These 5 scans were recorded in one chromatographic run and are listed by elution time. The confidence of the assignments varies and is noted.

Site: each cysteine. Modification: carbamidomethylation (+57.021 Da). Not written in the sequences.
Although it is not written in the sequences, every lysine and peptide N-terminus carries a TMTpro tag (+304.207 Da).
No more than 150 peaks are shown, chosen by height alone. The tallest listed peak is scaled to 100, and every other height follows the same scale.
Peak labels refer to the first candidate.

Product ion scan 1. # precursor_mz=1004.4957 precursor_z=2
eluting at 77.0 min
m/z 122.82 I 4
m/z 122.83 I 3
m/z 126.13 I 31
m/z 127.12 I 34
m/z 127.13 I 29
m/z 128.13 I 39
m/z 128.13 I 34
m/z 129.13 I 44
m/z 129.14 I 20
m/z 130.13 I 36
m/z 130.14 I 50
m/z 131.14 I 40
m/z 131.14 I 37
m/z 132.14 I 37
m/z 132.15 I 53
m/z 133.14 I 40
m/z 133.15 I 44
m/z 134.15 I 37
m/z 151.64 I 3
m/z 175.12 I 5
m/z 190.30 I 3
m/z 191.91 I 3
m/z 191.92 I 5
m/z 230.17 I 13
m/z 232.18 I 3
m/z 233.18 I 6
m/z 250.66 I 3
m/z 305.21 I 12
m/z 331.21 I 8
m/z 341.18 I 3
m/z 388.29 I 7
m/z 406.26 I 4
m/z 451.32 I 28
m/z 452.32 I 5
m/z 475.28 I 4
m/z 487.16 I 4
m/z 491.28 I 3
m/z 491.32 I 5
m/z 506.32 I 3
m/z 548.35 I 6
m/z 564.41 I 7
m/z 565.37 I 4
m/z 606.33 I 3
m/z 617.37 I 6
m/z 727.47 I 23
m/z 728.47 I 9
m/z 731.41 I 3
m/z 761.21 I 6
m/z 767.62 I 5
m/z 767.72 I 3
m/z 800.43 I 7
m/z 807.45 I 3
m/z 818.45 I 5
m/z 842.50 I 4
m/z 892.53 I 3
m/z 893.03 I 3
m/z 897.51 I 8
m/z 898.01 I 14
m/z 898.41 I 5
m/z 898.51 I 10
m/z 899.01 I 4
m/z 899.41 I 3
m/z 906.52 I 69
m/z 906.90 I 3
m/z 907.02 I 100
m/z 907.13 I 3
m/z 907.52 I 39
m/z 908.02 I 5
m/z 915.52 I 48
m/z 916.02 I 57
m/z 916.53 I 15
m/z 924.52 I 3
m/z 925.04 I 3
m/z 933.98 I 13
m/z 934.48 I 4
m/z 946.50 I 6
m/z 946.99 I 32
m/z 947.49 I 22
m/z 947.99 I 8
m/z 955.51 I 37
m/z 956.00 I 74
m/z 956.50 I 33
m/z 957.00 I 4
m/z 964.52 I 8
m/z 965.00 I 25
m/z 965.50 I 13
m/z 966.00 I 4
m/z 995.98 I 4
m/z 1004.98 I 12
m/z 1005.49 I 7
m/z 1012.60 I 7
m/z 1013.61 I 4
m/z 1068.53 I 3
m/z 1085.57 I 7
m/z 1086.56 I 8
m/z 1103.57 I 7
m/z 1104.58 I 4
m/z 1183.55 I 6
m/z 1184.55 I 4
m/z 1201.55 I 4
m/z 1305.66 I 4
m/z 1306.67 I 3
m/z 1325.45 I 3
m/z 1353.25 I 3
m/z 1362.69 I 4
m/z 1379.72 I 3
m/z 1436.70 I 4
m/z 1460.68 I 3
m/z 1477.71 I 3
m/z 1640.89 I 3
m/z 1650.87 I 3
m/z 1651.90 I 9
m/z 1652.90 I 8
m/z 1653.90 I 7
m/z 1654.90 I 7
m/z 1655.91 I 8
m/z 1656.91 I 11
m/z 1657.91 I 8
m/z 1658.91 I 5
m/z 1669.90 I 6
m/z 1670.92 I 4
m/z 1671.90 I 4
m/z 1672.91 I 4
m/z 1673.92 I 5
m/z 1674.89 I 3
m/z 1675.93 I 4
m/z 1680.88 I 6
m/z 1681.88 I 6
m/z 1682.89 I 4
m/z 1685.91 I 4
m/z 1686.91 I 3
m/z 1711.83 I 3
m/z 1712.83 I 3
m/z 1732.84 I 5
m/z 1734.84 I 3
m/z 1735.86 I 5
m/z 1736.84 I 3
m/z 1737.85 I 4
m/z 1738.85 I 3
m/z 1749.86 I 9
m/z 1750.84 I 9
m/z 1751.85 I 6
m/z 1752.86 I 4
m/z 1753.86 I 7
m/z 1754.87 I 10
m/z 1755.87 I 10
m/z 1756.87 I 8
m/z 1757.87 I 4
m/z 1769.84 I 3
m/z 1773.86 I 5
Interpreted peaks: {"126.13": "reporter", "127.12": "reporter", "127.13": "reporter", "128.13": "reporter", "128.13": "reporter", "129.13": "reporter", "129.14": "reporter", "130.13": "reporter", "130.14": "reporter", "131.14": "reporter", "131.14": "reporter", "132.14": "reporter", "132.15": "reporter", "133.14": "reporter", "133.15": "reporter", "134.15": "reporter", "305.21": "cleaved tag", "451.32": "y1", "452.32": "y1 13C", "548.35": "b2", "564.41": "y2", "617.37": "b3-H3PO4", "727.47": "y3", "728.47": "y3 13C", "731.41": "b4-H3PO4", "842.50": "y4", "898.41": "b5-H3PO4", "899.41": "b5-H3PO4 13C", "955.51": "precursor-H3PO4++", "956.00": "precursor-H3PO4++ 13C", "956.50": "precursor-H3PO4++ 13C2", "957.00": "precursor-H3PO4++ 13C3", "995.98": "precursor-NH3++", "1012.60": "y6", "1013.61": "y6 13C", "1183.55": "b8-H3PO4", "1184.55": "b8-H3PO4 13C"}
Best candidate: SRS(+79.97)NS(+79.97)GLDYIK (0.90) or S(+79.97)RSNS(+79.97)GLDYIK (0.10)
The doubt is over which residue is modified.
Modified residues: phosphorylation on S3 and phosphorylation on S5; Backbone bonds with an ion: 6 of 10; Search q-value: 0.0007; Order not fixed by the main ion series: S1-R2, S3-S5, G6-L7

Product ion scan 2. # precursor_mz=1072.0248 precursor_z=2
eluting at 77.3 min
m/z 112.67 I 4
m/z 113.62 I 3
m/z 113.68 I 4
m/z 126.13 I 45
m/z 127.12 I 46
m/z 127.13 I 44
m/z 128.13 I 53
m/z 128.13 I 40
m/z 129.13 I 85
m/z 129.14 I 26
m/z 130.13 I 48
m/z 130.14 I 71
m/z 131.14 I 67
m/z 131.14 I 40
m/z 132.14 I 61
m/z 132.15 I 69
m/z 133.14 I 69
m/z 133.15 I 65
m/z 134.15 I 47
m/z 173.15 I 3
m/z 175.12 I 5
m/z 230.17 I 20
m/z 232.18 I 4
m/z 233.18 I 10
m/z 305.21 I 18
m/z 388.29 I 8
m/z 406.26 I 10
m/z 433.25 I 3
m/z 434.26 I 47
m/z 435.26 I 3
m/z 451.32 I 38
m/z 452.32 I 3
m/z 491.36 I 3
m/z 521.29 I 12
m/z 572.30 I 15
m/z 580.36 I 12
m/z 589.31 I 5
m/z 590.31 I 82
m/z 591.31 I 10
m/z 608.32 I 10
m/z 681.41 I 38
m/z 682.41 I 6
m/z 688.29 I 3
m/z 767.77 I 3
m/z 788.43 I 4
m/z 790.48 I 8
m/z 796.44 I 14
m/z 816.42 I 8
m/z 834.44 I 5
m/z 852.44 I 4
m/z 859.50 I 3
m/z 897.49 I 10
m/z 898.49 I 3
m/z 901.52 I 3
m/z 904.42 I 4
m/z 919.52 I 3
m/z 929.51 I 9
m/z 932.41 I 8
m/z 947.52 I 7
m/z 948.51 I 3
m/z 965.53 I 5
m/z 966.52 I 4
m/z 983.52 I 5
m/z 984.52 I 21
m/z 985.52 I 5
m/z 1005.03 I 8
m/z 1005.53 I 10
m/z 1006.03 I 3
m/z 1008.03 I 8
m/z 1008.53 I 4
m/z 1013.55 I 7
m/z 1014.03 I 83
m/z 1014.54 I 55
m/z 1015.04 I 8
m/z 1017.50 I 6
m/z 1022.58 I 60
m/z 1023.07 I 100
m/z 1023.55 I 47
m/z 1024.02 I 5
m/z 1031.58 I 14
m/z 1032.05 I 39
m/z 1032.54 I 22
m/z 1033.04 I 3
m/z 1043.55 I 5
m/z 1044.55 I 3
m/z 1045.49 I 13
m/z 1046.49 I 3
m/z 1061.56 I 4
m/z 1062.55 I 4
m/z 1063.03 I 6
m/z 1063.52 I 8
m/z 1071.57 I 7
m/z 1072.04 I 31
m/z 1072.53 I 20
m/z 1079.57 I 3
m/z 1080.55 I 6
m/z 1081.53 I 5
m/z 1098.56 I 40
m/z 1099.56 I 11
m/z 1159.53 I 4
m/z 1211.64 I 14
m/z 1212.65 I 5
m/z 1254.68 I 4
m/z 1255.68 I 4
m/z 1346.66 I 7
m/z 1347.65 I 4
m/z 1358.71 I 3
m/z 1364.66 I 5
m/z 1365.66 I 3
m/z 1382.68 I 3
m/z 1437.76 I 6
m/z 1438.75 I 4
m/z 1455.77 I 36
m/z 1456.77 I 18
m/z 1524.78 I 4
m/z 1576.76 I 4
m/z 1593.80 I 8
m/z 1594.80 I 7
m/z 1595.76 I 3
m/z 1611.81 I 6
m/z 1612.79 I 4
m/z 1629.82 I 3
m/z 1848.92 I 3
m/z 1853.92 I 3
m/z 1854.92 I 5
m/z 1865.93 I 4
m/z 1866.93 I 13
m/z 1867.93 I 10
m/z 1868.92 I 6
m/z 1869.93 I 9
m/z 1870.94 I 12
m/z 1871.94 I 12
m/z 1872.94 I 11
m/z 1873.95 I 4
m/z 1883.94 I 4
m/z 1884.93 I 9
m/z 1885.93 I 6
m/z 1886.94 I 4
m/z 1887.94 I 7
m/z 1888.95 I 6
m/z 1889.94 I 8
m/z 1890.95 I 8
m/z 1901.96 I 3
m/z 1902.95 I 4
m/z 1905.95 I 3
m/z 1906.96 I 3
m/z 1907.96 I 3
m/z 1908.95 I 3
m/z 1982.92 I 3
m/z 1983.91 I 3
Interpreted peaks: {"126.13": "reporter", "127.12": "reporter", "127.13": "reporter", "128.13": "reporter", "128.13": "reporter", "129.13": "reporter", "129.14": "reporter", "130.13": "reporter", "130.14": "reporter", "131.14": "reporter", "131.14": "reporter", "132.14": "reporter", "132.15": "reporter", "133.14": "reporter", "133.15": "reporter", "134.15": "reporter", "305.21": "cleaved tag", "406.26": "a1", "434.26": "b1", "435.26": "b1 13C", "451.32": "y1", "452.32": "y1 13C", "521.29": "b2", "580.36": "y2", "590.31": "b3-H3PO4", "591.31": "b3-H3PO4 13C", "681.41": "y3", "682.41": "y3 13C", "688.29": "b3", "796.44": "y4", "834.44": "b5-H3PO4", "897.49": "y5", "898.49": "y5 13C", "904.42": "a5", "932.41": "b5", "947.52": "b6-H3PO4", "948.51": "b6-H3PO4 13C", "966.52": "y6-H2O", "984.52": "y6", "985.52": "y6 13C", "1017.50": "a6", "1045.49": "b6", "1046.49": "b6 13C", "1061.56": "b7-H3PO4", "1062.55": "b7-H3PO4 13C", "1063.52": "precursor-NH3++", "1080.55": "y7-H2O", "1081.53": "y7-NH3", "1098.56": "y7", "1099.56": "y7 13C", "1159.53": "b7", "1211.64": "y8", "1212.65": "y8 13C", "1358.71": "y9", "1364.66": "b10-H3PO4", "1365.66": "b10-H3PO4 13C", "1437.76": "y10-H2O", "1438.75": "y10-H2O 13C", "1455.77": "y10", "1456.77": "y10 13C", "1524.78": "y11-H3PO4", "1611.81": "y12-H3PO4"}
Best candidate: ESS(+79.97)PFINSTDTEK (0.99)
Modified residues: phosphorylation on S3; Backbone bonds with an ion: 12 of 12; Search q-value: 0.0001; Order not fixed by the main ion series: none

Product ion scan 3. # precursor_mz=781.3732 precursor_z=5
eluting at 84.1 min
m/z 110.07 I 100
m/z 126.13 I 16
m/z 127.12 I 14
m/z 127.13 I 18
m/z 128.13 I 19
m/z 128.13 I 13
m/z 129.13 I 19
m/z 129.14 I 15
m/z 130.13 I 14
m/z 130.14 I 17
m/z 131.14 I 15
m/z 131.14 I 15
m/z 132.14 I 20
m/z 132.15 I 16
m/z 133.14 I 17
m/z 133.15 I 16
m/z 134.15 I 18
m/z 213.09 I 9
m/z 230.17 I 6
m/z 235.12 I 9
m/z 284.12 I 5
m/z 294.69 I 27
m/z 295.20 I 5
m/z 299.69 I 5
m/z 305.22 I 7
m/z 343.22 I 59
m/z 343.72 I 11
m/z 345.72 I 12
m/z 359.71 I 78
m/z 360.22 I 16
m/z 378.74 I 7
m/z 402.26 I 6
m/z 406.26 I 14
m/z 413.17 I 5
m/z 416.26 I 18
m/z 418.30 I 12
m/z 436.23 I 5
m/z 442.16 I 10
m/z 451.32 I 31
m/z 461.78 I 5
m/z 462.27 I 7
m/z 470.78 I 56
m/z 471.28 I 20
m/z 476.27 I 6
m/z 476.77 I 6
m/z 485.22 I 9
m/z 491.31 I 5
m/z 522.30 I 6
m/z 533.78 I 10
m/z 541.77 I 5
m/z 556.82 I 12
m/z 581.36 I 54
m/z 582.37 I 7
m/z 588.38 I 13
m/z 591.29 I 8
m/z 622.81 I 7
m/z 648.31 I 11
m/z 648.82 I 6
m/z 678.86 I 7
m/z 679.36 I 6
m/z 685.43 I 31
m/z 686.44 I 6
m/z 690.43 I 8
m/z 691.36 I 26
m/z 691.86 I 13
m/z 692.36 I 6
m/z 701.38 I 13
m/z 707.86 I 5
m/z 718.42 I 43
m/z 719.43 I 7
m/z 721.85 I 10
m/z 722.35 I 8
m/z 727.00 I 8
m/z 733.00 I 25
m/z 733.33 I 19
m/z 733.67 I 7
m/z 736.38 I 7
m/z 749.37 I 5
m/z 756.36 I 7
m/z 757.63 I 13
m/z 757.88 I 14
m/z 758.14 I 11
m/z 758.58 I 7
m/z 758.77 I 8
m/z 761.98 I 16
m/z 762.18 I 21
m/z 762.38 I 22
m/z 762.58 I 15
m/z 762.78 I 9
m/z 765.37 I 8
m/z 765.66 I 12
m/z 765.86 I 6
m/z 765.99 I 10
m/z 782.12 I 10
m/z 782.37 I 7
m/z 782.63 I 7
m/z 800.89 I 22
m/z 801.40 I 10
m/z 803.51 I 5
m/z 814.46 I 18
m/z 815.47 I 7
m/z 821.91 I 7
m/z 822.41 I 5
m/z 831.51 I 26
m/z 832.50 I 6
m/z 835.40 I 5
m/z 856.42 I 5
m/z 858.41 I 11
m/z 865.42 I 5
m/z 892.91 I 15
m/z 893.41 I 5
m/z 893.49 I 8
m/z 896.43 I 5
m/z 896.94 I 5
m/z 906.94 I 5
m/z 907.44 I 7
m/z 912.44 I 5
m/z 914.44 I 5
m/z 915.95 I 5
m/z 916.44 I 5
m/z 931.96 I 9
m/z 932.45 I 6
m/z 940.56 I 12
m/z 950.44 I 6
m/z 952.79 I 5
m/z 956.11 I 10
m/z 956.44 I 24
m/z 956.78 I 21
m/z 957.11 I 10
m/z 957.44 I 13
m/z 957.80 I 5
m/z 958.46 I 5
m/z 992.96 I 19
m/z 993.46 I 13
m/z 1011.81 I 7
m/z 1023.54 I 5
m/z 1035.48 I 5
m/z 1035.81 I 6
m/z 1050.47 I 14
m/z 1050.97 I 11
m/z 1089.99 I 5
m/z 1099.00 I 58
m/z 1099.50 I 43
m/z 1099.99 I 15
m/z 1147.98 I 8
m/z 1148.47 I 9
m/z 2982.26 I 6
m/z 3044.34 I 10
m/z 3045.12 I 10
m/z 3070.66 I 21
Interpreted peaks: {"110.07": "imm(H)", "126.13": "reporter", "127.12": "reporter", "127.13": "reporter", "128.13": "reporter", "128.13": "reporter", "129.13": "reporter", "129.14": "reporter", "130.13": "reporter", "130.14": "reporter", "131.14": "reporter", "131.14": "reporter", "132.14": "reporter", "132.15": "reporter", "133.14": "reporter", "133.15": "reporter", "134.15": "reporter", "294.69": "y2++", "295.20": "y2++ 13C", "305.22": "cleaved tag", "343.22": "y3++", "343.72": "y3++ 13C", "378.74": "y4++", "406.26": "b1", "442.16": "int. PNDD", "451.32": "y1", "461.78": "y6-H2O++", "462.27": "y6-NH3++", "470.78": "y6++", "471.28": "y6++ 13C", "476.27": "b6-H3PO4++", "476.77": "b6-H3PO4++ 13C", "588.38": "y2", "685.43": "y3", "686.44": "y3 13C", "691.36": "y10++", "691.86": "y10++ 13C", "692.36": "y10++ 13C2", "701.38": "b4-H3PO4", "814.46": "b5-H3PO4", "815.47": "b5-H3PO4 13C", "896.43": "y14++", "896.94": "y14++ 13C", "912.44": "b5", "931.96": "y15++", "932.45": "y15++ 13C", "940.56": "y6"}
Best candidate: TPS(+79.97)ELHNDNFSLSTIAEGSHPNDDPSAPHK (0.90)
Modified residues: phosphorylation on S3; Backbone bonds with an ion: 10 of 29; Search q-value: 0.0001; Order not fixed by the main ion series: P2-L5, H6-I15, E17-H20, P21-D24, P25-S26

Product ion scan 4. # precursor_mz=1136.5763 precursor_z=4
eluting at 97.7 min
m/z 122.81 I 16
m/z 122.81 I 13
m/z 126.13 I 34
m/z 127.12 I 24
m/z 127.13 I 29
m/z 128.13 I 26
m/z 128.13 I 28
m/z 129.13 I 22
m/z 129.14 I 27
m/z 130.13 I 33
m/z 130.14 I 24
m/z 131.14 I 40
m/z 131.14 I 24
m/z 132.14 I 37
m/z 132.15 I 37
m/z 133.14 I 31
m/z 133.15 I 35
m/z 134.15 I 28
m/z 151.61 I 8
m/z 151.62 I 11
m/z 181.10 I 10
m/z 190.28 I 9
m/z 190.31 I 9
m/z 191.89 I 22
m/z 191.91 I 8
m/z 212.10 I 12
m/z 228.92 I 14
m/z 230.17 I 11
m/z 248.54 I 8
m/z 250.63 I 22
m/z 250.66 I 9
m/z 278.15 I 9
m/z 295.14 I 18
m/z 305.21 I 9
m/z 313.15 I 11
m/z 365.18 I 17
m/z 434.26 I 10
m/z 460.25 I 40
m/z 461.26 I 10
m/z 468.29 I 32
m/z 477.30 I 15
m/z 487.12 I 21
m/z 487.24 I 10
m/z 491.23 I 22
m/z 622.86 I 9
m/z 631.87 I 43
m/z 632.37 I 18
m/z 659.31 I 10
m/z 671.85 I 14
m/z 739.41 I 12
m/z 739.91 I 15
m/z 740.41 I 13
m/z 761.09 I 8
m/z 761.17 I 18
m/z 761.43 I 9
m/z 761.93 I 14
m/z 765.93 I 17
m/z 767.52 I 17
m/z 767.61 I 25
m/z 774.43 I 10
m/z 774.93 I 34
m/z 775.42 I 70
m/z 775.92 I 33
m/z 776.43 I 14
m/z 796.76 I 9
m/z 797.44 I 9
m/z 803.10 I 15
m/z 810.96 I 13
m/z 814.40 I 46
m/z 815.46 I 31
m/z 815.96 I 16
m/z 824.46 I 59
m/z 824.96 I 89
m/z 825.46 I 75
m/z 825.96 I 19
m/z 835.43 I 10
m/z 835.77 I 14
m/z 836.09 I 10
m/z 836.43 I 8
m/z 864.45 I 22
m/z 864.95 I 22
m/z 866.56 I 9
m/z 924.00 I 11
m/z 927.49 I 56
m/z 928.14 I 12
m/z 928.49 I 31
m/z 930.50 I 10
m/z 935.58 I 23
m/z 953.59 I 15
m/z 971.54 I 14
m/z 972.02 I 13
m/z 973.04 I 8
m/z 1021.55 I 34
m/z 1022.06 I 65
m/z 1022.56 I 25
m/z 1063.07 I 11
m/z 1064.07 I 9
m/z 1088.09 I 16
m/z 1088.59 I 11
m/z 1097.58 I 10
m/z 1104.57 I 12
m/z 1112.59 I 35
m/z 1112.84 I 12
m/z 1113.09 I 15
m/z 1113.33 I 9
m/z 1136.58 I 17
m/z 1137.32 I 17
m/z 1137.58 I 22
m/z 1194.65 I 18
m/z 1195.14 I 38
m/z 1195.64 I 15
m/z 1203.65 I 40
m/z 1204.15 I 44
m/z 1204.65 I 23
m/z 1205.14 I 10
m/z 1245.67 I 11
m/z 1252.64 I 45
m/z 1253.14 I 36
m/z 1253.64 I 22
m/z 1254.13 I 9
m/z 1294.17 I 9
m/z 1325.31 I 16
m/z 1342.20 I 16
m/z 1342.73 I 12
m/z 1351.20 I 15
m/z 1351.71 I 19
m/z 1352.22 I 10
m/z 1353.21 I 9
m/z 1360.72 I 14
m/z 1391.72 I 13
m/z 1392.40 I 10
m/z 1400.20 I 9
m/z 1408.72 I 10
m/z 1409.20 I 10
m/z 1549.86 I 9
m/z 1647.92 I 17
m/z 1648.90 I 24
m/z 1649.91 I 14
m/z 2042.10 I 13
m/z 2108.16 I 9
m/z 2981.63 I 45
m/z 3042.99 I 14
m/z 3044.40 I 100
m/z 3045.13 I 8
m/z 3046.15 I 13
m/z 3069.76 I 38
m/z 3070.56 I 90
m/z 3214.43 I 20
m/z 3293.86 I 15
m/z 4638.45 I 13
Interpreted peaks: {"126.13": "reporter", "127.12": "reporter", "127.13": "reporter", "128.13": "reporter", "128.13": "reporter", "129.13": "reporter", "129.14": "reporter", "130.13": "reporter", "130.14": "reporter", "131.14": "reporter", "131.14": "reporter", "132.14": "reporter", "132.15": "reporter", "133.14": "reporter", "133.15": "reporter", "134.15": "reporter", "305.21": "cleaved tag", "434.26": "b1", "460.25": "y4", "461.26": "y4 13C", "468.29": "b3-H2O++", "477.30": "b3++", "622.86": "b6-H2O++", "631.87": "b6++", "632.37": "b6++ 13C", "739.41": "b8++", "765.93": "b9-H2O++", "774.93": "b9++", "814.40": "y7", "815.46": "b10-H2O++", "815.96": "b10-H2O++ 13C", "824.46": "b10++", "824.96": "b10++ 13C", "825.46": "b10++ 13C2", "825.96": "b10++ 13C3", "835.43": "y19+++", "835.77": "y19+++ 13C", "866.56": "b2", "927.49": "y8", "928.49": "y8 13C", "935.58": "b3-H2O", "953.59": "b3", "971.54": "b13-H3PO4++", "973.04": "y14++", "1021.55": "y15++", "1022.06": "y15++ 13C", "1022.56": "y15++ 13C2", "1063.07": "y16-H3PO4++", "1136.58": "precursor++++", "1203.65": "y19-H3PO4++", "1204.15": "y19-H3PO4++ 13C", "1204.65": "y19-H3PO4++ 13C2", "1205.14": "y19-H3PO4++ 13C3", "1252.64": "y19++", "1253.14": "y19++ 13C", "1253.64": "y19++ 13C2", "1254.13": "y19++ 13C3", "1294.17": "y20-H3PO4++", "1647.92": "b10", "2042.10": "y15"}
Best candidate: EKSPPDQSAVPNT(+79.97)PPST(+79.97)PVKLEEDLPQEPTSR (0.70) or EKSPPDQSAVPNT(+79.97)PPS(+79.97)TPVKLEEDLPQEPTSR (0.10) or EKS(+79.97)PPDQSAVPNTPPST(+79.97)PVKLEEDLPQEPTSR (0.05)
The doubt is over which residue is modified.

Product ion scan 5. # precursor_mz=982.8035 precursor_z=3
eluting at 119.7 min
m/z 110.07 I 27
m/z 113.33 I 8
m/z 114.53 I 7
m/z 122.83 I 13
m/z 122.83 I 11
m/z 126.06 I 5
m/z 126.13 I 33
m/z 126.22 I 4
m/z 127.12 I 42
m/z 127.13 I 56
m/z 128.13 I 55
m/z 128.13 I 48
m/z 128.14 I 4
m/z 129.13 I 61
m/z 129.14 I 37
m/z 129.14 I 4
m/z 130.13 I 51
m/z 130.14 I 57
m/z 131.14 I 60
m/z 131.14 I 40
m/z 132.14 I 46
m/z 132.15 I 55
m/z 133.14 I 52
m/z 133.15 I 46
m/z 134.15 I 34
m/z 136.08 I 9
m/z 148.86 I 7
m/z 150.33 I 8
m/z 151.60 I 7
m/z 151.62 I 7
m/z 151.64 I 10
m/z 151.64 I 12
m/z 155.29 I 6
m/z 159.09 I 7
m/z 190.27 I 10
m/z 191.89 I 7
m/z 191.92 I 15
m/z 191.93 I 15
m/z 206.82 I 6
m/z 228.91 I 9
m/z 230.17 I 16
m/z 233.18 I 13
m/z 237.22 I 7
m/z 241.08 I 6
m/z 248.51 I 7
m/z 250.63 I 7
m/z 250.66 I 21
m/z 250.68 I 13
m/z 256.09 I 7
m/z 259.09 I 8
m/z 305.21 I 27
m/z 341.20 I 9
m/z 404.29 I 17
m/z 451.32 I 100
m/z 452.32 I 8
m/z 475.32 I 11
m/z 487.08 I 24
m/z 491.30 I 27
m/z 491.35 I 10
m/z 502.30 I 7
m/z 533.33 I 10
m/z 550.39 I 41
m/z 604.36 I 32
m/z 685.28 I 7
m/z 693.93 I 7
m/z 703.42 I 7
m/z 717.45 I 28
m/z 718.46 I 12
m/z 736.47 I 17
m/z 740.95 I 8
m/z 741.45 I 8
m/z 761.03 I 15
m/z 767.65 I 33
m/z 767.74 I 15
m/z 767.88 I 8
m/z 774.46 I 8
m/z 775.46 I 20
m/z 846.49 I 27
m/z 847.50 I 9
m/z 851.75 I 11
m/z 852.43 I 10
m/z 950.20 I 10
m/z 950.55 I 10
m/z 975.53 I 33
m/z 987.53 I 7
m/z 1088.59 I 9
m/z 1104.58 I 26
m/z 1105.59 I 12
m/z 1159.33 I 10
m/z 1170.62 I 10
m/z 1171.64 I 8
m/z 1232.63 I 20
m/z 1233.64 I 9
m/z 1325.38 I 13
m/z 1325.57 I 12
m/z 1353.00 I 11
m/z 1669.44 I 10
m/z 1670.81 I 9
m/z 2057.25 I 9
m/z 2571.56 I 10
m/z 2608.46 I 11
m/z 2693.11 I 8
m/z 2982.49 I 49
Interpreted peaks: {"126.13": "reporter", "127.12": "reporter", "127.13": "reporter", "128.13": "reporter", "128.13": "reporter", "129.13": "reporter", "129.14": "reporter", "129.14": "reporter", "130.13": "reporter", "130.14": "reporter", "131.14": "reporter", "131.14": "reporter", "132.14": "reporter", "132.15": "reporter", "133.14": "reporter", "133.15": "reporter", "134.15": "reporter", "136.08": "imm(Y)", "159.09": "imm(W)", "305.21": "cleaved tag", "404.29": "b1", "451.32": "y1", "452.32": "y1 13C", "475.32": "b2", "550.39": "y2", "604.36": "b3", "717.45": "b4", "718.46": "y3-H2O", "736.47": "y3", "846.49": "b5", "847.50": "b5 13C", "975.53": "b6", "1104.58": "b7", "1105.59": "b7 13C", "1170.62": "y7-H3PO4", "1232.63": "b8", "1233.64": "b8 13C"}
Best candidate: VAELEEEQSQGSSSYS(+79.97)DWVK (0.45) or VAELEEEQSQGSSS(+79.97)YSDWVK (0.30) or VAELEEEQSQGSS(+79.97)SYSDWVK (0.10) or VAELEEEQSQGS(+79.97)SSYSDWVK (0.10)
The doubt is over which residue is modified.

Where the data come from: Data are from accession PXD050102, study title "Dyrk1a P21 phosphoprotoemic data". The analysed material came from Mus musculus. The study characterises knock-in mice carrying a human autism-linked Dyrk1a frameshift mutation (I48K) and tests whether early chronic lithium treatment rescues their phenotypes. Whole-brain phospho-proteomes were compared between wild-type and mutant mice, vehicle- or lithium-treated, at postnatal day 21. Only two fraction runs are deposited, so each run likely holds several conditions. Proteins were subjected to digestion with trypsin. The instrument was Orbitrap Fusion, and the fragmentation method was HCD.